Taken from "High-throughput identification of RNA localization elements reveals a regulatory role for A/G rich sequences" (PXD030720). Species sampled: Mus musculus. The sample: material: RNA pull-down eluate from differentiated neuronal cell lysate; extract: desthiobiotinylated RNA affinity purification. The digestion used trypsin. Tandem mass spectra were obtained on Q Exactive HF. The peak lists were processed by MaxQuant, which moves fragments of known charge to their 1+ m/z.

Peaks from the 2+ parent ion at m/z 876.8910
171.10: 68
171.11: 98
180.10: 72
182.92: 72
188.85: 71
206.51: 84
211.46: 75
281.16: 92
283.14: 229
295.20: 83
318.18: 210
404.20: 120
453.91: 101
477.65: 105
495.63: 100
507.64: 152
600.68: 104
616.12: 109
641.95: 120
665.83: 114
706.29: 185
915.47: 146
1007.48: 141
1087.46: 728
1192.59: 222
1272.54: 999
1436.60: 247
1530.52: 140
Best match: VAFYGQSFFEEEDGK (0.90)
Mods: none; Precursor mass error: -0.2 ppm; Protein: Dedicator of cytokinesis protein 11 (Dock11, A2AF47); Position in protein: 1766-1780
Peaks accounted for:
mz,ion
1272.54,y11
1087.46,y9
318.18,b3
706.29,y6
171.11,b2